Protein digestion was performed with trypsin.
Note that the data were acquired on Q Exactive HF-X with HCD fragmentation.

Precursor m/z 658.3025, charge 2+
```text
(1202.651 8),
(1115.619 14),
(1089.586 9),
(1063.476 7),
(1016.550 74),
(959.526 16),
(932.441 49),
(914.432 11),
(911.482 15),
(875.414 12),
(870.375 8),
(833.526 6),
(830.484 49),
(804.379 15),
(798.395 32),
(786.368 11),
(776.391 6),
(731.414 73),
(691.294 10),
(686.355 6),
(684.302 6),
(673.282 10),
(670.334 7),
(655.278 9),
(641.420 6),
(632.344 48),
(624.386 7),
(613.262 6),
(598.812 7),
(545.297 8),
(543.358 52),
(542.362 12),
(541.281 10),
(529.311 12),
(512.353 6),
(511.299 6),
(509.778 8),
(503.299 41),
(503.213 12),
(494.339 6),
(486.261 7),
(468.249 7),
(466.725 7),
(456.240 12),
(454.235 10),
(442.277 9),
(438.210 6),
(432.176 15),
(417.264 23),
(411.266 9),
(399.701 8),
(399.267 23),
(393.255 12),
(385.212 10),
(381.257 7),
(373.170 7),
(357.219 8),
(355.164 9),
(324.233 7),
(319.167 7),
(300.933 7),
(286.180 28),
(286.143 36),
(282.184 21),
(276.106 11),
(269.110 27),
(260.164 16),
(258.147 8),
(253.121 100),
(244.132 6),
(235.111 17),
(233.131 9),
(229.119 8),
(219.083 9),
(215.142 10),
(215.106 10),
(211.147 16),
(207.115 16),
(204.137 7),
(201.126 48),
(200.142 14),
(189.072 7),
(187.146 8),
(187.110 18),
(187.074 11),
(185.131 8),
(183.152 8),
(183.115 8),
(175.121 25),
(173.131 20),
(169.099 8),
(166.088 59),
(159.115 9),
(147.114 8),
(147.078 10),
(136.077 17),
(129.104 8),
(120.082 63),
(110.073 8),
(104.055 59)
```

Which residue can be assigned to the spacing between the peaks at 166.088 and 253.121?
The difference is 87.033, which corresponds to serine (S), residue mass 87.032.

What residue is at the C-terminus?
Phenylalanine, i.e. F.

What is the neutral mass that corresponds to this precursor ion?
It is 1314.590 Da, since (m/z − 1.00728) × 2 gives that value.

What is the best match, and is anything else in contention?
MHYASTLAGMSF 99%

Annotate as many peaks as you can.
{"y1+": 166.088, "y2+": 253.121, "b2+": 269.110, "b3+": 432.176, "b4+": 503.213, "b6+": 691.294, "b7+": 804.379, "b8+": 875.414, "b8++": 438.210, "b9+": 932.441, "b9++": 466.725, "b10+": 1063.476, "y2-H2O+": 235.111, "b6-H2O+": 673.282, "b7-H2O+": 786.368, "b9-H2O+": 914.432, "a7+": 776.391, "internal GMS": 276.106, "internal TLA": 286.180, "M immonium": 104.055, "H immonium": 110.073, "F immonium": 120.082, "Y immonium": 136.077}

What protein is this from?
Aldehyde-alcohol dehydrogenase (adhE, A0AB35G039, Leuconostoc gelidum), residues 743 to 754.

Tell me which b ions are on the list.
b2, b3, b4, b6, b7, b8, b9 and b10.

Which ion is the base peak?
The identity of the m/z 253.121 peak is y2+: the last 2 residues (SF), charge 1+.

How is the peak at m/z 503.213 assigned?
The signal at m/z 503.213 is annotated b4+: the first 4 residues (MHYA), charge 1+.